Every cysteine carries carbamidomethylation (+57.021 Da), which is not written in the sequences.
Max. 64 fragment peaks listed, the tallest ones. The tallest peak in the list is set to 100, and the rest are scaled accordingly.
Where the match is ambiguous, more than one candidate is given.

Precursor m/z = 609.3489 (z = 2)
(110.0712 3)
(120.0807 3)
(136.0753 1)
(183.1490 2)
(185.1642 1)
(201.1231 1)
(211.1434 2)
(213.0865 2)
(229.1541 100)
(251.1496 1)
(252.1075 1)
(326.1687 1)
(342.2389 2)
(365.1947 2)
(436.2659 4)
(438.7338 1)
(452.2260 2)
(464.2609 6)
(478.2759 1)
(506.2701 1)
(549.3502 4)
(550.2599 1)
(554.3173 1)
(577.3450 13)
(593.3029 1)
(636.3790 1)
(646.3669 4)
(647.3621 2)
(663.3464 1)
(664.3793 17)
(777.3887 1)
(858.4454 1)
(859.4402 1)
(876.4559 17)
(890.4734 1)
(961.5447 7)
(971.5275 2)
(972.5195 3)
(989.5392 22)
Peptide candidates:
1. VLNHLSPDLPL	0.99
Molecular formula: C56H92N14O16
Theoretical neutral mass: 1216.6816 Da
Mass error: +1.4 ppm
Share of listed intensity explained: 94%
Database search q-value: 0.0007
Neutral mass: 1216.683 Da
Specificity: one end was not made by the enzyme
Order not fixed by the main ion series: V1-H4, P7-D8, P10-L11
Peaks accounted for: 229.1541 [y2], 989.5392 [b9], 664.3793 [b6], 876.4559 [b8], 577.3450 [b5], 961.5447 [a9], 464.2609 [b4], 646.3669 [b6-18], 549.3502 [a5], 436.2659 [a4], 972.5195 [b9-17], 110.0712 [H immonium], 213.0865 [int(PD)], 647.3621 [b6-18 13C], 342.2389 [y3], 365.1947 [int(LNH)], 211.1434 [y2-18], 452.2260 [int(NHLS)], 971.5275 [b9-18], 326.1687 [int(PDL)], 251.1496 [int(HL)], 185.1642 [a2], 478.2759 [int(LNHL)], 554.3173 [y5], 438.7338 [b8(2+)], 201.1231 [int(LS)], 636.3790 [a6], 252.1075 [int(NH)], 858.4454 [b8-18]

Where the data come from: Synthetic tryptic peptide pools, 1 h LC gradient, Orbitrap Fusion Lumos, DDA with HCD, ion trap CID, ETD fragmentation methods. The sample: run type: standard; material: synthetic tryptic peptide pool. Fragmentation was done with HCD. Sample: chemically synthesised peptides.